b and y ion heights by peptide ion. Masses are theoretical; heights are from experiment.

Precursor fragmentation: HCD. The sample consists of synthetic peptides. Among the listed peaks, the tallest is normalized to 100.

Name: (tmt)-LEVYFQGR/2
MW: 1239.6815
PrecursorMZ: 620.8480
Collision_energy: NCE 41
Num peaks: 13
175.119 50 y1
232.140 14 y2
343.254 29 b1
360.199 9 y3
472.297 98 b2
507.267 13 y4
571.365 100 b3
670.331 18 y5
734.429 80 b4
769.399 34 y6
881.497 16 b5
898.442 28 y7
1009.556 4 b6

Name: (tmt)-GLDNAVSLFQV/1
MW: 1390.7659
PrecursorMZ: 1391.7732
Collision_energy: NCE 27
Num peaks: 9
400.276 7 b2
515.303 56 b3
629.346 15 b4
700.383 34 b5
799.451 100 b6
886.483 47 b7
999.567 61 b8
1146.636 73 b9
1274.694 53 b10

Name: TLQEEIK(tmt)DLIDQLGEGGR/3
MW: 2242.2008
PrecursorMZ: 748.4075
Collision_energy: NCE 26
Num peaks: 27
175.119 6 y1
215.139 18 b2
232.140 5 y2
289.162 9 y3
343.198 14 b3
418.204 5 y4
472.240 9 b4
475.226 41 y5
536.316 9 b7^2
588.310 17 y6
593.829 34 b8^2
601.283 13 b5
650.372 25 b9^2
706.914 7 b10^2
714.367 7 b6
716.369 21 y7
764.427 8 b11^2
765.428 25 y12^2
821.970 21 y13^2
831.396 100 y8
886.491 13 y14^2
944.480 75 y9
951.013 15 y15^2
1006.541 14 b16^2
1015.042 15 y16^2
1057.564 9 y10
1172.591 17 y11